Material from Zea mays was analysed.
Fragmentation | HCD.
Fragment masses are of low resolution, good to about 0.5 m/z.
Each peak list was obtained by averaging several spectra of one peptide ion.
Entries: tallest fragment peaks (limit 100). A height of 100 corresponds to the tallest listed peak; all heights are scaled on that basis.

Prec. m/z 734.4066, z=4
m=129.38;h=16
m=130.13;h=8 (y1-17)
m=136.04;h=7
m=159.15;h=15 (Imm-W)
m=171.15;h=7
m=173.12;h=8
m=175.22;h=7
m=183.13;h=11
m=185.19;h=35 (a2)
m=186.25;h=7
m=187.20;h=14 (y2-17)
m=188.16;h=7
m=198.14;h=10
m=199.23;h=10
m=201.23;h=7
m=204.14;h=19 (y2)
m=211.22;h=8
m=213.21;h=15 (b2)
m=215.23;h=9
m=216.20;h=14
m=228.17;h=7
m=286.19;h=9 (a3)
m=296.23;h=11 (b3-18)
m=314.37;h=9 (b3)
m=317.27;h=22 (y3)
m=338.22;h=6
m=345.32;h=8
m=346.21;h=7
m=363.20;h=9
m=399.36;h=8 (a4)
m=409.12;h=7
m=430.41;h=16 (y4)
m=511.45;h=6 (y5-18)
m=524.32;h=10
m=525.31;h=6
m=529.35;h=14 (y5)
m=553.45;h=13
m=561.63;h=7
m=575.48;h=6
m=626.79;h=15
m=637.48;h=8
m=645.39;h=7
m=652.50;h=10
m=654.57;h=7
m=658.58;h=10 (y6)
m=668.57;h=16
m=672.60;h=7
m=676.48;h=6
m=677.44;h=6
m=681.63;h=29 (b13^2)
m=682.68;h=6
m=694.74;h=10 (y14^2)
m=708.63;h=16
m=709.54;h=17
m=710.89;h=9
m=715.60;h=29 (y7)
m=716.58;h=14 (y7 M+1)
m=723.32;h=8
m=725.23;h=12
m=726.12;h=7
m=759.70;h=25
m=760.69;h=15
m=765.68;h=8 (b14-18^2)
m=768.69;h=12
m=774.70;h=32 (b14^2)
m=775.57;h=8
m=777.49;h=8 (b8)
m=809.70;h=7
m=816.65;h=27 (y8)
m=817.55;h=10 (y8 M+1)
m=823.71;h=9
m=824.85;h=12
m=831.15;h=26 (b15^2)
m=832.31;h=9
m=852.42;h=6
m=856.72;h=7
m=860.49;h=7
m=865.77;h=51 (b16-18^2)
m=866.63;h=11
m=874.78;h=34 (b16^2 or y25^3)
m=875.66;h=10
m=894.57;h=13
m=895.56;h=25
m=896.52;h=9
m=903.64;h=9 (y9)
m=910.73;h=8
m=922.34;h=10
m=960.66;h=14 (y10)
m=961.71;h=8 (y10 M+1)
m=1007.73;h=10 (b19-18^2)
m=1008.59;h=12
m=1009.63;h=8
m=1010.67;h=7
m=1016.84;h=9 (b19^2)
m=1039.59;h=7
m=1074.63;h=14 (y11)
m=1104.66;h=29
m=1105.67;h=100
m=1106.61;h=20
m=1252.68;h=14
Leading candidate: LVTIGGHVLREGEWLSLNGSTGEVILGK [99%]
Modifications: none | Chemical formula: C131H216N36O40 | Monoisotopic mass: 2933.5975 Da | Bond coverage: 16 of 27